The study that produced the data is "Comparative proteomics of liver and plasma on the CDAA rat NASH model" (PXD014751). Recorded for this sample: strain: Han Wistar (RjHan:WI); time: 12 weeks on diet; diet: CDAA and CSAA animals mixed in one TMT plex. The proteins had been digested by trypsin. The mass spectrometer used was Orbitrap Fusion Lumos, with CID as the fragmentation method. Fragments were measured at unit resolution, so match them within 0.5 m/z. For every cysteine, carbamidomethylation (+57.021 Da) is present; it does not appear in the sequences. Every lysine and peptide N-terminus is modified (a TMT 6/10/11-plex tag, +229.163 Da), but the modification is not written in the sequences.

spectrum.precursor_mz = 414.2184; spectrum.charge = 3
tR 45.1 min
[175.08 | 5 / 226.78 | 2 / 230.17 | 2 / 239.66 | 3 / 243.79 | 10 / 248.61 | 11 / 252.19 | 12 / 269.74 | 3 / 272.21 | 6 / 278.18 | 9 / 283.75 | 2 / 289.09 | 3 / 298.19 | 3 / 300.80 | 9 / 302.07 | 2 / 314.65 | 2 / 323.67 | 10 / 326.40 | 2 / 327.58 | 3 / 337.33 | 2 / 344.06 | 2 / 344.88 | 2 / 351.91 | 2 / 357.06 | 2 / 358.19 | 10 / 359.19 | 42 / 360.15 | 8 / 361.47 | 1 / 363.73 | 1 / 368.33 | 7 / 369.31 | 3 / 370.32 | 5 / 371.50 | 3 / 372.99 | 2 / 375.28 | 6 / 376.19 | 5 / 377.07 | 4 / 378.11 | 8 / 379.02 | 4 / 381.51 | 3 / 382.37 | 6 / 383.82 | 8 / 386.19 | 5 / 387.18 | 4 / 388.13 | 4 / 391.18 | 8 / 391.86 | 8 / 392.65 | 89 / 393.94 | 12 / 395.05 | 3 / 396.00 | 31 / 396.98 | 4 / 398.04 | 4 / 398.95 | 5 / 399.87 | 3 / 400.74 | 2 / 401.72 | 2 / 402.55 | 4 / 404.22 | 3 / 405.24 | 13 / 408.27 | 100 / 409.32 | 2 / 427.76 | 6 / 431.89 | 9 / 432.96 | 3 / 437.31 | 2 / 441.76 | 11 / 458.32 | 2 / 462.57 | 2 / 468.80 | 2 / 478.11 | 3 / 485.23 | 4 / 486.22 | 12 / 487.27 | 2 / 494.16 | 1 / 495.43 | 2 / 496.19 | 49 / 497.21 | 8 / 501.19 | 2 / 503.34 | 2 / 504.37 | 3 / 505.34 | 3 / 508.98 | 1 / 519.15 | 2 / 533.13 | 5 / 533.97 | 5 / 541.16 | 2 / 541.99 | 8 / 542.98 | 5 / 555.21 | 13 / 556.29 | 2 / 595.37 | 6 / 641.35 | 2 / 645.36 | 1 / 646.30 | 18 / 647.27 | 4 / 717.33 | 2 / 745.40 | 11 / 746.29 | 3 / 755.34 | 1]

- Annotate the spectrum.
  y1+ +R at 175.08; y2+ +P at 272.21; y3+ +S at 359.19; y4+ +H at 496.19; y4++ at 248.61; y5+ +V at 595.37; y5++ at 298.19; y6++ +C at 378.11; b2+ +GA at 358.19; b3+ +Q at 486.22; b3++ at 243.79; b4+ +C at 646.30; b4++ at 323.67; b5+ +V at 745.40; b6++ +H at 441.76; parent-H2O+++ at 408.27; y3+ isotope at 360.15; b3+ isotope at 487.27; y4+ isotope at 497.21; b4+ isotope at 647.27; b5+ isotope at 746.29

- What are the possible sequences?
  GAQCVHSPR [0.99]

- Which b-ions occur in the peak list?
  b2, b3, b4, b5 and b6.

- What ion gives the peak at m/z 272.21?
  The signal at m/z 272.21 corresponds to y2+, namely the last 2 residues (PR), charge 1+.

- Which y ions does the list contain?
  y1, y2, y3, y4, y5 and y6.